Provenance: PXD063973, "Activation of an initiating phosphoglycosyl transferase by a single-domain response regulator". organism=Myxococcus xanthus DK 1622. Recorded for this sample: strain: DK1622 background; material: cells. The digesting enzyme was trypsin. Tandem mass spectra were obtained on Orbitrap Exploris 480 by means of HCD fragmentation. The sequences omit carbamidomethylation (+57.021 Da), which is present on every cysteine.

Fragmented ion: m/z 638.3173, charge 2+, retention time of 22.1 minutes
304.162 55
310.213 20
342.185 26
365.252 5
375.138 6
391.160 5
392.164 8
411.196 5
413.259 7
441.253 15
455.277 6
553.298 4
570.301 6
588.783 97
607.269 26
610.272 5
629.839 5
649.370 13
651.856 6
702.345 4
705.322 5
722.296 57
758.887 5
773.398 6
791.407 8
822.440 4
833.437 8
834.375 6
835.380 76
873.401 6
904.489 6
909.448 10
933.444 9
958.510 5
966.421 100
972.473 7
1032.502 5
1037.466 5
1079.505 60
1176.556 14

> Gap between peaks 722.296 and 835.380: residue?
Measured gap 113.084 versus residue mass 113.084: a match to leucine or isoleucine (L/I).

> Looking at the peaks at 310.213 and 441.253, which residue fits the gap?
Spacing 131.040 -> methionine (M), residue mass 131.040.

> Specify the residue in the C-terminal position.
Arginine, R.

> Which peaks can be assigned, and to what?
- 966.421: y8+
- 588.783: y10++
- 835.380: y7+
- 1079.505: y9+
- 722.296: y6+
- 304.162: y2+
- 342.185: PLM internal
- 607.269: y5+
- 310.213: b3+
- 441.253: b4+
- 1176.556: y10+
- 972.473: b9+
- 413.259: a4+

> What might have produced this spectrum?
VPLMIDSTDER - very strong, 99%

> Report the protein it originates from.
Methionine synthase (metH, Q1DAW7), residues 404 to 414.

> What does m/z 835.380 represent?
Identity of m/z 835.380: y7+ - the last 7 residues (IDSTDER), charge 1+.